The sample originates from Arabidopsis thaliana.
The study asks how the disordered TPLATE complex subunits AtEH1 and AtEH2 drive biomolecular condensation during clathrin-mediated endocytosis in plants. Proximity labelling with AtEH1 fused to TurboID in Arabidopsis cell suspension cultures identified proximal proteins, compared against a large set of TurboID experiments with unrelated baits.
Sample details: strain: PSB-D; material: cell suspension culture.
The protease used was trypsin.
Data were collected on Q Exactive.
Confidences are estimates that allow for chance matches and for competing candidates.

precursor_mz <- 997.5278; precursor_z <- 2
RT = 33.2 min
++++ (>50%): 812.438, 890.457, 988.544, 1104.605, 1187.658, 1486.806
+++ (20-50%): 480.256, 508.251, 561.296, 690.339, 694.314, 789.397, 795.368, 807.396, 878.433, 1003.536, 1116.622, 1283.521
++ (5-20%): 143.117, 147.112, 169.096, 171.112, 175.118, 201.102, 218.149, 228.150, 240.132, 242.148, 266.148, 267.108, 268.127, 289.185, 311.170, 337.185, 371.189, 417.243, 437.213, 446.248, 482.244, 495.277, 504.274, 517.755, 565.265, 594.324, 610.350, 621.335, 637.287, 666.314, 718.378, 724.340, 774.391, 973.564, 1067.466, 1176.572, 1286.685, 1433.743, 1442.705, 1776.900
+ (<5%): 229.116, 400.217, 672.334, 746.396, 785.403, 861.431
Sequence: AVAEHGELALITVEGSQAAK - 99%
PTMs: none
Formula: C86H144N24O30
Calculated monoisotopic mass: 1993.0480 Da
Precursor error: -3.5 ppm
Bonds covered: 18 of 19
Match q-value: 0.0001
Measured neutral mass: 1993.041 Da
Order not fixed by the main ion series: A1-V2
Marked peaks: a(2) = 143.117; y(1) = 147.112; b(2) = 171.112; y(2) = 218.149; internal VE = 229.116; b(3) = 242.148; internal EH = 267.108; y(3) = 289.185; b(4) = 371.189; y(4)-17 = 400.217; y(4) = 417.243; internal VAEH = 437.213; a(5) = 480.256; y(5) = 504.274; b(5) = 508.251; y(6) = 561.296; b(6) = 565.265; y(12)(2+) = 594.324; a(7) = 666.314; y(7)-18 = 672.334; y(7) = 690.339; b(7) = 694.314; y(8) = 789.397; b(8) = 807.396; y(16)(2+) = 812.438; b(9) = 878.433; y(9) = 890.457; y(10) = 1003.536; b(11) = 1104.605; y(11) = 1116.622; y(12) = 1187.658; b(14) = 1433.743; y(15) = 1486.806; b(18) = 1776.900